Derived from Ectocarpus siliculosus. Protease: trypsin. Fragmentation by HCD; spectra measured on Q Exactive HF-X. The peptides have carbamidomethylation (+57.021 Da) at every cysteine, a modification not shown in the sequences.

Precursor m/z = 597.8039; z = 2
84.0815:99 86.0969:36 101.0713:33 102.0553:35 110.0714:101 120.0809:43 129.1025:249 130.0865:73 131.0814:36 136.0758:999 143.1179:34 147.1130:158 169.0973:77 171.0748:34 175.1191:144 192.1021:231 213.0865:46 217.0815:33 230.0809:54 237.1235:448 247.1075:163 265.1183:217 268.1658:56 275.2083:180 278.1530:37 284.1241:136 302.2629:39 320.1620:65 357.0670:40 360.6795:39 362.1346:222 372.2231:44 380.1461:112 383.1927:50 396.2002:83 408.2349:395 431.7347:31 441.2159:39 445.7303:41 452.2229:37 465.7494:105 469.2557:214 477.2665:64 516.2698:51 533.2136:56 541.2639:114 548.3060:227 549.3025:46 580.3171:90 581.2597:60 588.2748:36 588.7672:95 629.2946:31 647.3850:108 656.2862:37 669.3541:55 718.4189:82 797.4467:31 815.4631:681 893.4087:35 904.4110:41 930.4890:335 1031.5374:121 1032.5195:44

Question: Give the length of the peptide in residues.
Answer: Number of residues: 11.

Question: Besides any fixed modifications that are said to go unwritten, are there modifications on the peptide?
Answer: Negative.

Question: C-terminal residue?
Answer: Lysine [K].

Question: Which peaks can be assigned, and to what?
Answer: y1 (147.1130), y2 (275.2083), y4 (477.2665), y5 (548.3060), y8 (815.4631), y8(2+) (408.2349), y9 (930.4890), y9(2+) (465.7494), y10 (1031.5374), y10(2+) (516.2698), b2 (265.1183), b3 (380.1461), y1-H2O (129.1025), y1-NH3 (130.0865), y3-H2O (372.2231), y8-H2O (797.4467), b2-H2O (247.1075), b3-H2O (362.1346), b6-H2O (629.2946), a2 (237.1235), int(PA) (169.0973), int(DP) (213.0865), int(TD) (217.0815), int(PAV) (268.1658), int(DPA) (284.1241), int(DPAV) (383.1927), int(PAVASD) (541.2639), imm K-NH3 (84.0815), imm Y (136.0758)

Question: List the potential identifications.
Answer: YTDPAVASDKK (99%)

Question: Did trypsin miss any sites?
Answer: 1 found, after K10.

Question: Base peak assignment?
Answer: The ion at m/z 136.0758 is imm Y, corresponding to the immonium ion of tyrosine.